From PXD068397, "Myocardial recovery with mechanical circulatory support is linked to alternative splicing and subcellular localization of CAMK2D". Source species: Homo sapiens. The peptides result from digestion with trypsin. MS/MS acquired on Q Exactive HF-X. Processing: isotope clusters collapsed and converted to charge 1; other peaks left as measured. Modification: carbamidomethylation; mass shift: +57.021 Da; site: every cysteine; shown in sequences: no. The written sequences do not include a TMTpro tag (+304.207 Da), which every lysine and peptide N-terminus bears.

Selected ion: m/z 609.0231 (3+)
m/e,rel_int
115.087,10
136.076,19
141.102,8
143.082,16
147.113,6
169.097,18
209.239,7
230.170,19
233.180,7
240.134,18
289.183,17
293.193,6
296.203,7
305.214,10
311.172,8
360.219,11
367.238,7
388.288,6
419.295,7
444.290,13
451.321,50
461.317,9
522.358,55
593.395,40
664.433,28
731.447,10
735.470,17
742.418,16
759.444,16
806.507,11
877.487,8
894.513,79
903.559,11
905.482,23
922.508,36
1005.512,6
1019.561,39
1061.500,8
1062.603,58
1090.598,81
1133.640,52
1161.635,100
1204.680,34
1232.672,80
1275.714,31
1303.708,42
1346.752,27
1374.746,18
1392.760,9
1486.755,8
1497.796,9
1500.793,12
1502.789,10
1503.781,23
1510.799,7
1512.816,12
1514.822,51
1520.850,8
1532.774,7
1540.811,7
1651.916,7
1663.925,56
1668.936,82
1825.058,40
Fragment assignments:
- 451.321: y_1 +K
- 522.358: y_2 +A
- 593.395: y_3 +A
- 664.433: y_4 +A
- 735.470: y_5 +A
- 806.507: y_6 +A
- 903.559: y_7 +P
- 461.317: b_1 +R
- 759.444: b_5
- 922.508: b_6 +Y
- 1019.561: b_7 +P
- 1090.598: b_8 +A
- 1161.635: b_9 +A
- 1232.672: b_10 +A
- 1303.708: b_11 +A
- 1374.746: b_12 +A
- 1346.752: y_12-H2O
- 742.418: b_5-NH3
- 905.482: b_6-NH3
- 731.447: a_5
- 894.513: a_6
- 1062.603: a_8
- 1133.640: a_9
- 1204.680: a_10
- 1275.714: a_11
- 1825.058: precursor
- 115.087: int. AA-CO
- 141.102: int. PA-CO
- 143.082: int. AA
- 169.097: int. PA
- 240.134: int. PAA
- 311.172: int. PAAA
- 136.076: imm. Y
- 305.214: intact tag
Top candidate: RPGGSYPAAAAAK 0.99
PTMs: only the fixed ones
Elemental formula: C69[13C]14H135N19[15N]4O22
Theoretical neutral mass: 1824.0503 Da
Precursor mass error: -1.6 ppm
Backbone bonds with an ion: 9 of 12
Protein's organism: Homo sapiens